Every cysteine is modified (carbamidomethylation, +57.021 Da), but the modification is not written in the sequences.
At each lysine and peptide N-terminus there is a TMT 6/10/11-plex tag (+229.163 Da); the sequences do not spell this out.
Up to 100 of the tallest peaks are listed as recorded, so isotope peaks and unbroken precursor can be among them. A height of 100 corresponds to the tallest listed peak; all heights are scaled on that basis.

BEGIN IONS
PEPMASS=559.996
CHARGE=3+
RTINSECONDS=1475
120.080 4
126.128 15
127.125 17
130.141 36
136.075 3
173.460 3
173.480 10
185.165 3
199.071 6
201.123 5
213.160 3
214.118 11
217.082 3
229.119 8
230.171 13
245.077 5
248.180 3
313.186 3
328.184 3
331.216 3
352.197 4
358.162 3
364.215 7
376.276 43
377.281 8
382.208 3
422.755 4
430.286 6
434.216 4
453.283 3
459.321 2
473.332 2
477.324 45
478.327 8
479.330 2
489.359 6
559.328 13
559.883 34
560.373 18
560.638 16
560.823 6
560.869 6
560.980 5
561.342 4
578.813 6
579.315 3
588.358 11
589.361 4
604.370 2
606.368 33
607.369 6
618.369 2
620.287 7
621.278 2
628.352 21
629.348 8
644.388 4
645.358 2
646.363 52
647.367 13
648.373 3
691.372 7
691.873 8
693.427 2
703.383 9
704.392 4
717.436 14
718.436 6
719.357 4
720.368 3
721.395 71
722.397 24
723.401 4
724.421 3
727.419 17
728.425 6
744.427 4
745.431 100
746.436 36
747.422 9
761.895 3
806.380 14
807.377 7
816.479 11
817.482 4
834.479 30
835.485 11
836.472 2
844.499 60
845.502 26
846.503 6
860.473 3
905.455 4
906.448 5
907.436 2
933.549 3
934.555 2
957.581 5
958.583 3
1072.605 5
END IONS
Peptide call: TVESVVLDETK [99%]
Modifications: only the fixed ones | Bond coverage: 9 of 10 | Protein: Protein disulfide-isomerase (PDI, O48949) | Organism: Chlamydomonas reinhardtii | Precursor neutral mass: 1676.966 Da | Order not fixed by the main ion series: E3-S4
What each peak is: y1 (376.276), y2 (477.324), y3 (606.368), y4 (721.395), y5 (834.479), y6 (933.549), b1 (331.216), b2 (430.286), b4 (646.363), b5 (745.431), b6 (844.499), b7 (957.581), b8 (1072.605), y3-H2O (588.358), y4-H2O (703.383), y4-H2O 2+ (352.197), b4-H2O (628.352), b5-H2O (727.419), a4 (618.369), a5 (717.436), int VL-CO (185.165), int ES-H2O (199.071), int VE-CO (201.123), int VL (213.160), int ES (217.082), int VE (229.119), int DE (245.077), int VLD (328.184), int LDE (358.162), whole tag (230.171), reporter ion (126.128), reporter ion (127.125), reporter ion (130.141), y1 isotope (377.281), y2 isotope (478.327), y2 2nd isotope (479.330), y3-H2O isotope (589.361), y3 isotope (607.369), b4 isotope (647.367), b4 2nd isotope (648.373), y4-H2O isotope (704.392), a5 isotope (718.436), y4 isotope (722.397), y4 2nd isotope (723.401), b5-H2O isotope (728.425), b5 isotope (746.436), y5 isotope (835.485), b6 isotope (845.502), b6 2nd isotope (846.503), y6 isotope (934.555), b7 isotope (958.583)

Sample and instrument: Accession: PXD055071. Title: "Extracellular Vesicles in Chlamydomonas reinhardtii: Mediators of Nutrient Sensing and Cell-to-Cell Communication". The sample analysed here came from Chlamydomonas reinhardtii. Experimental condition: material: extracellular vesicles from culture medium. The digestion used trypsin. Fragmentation by HCD; spectra measured on Orbitrap Fusion.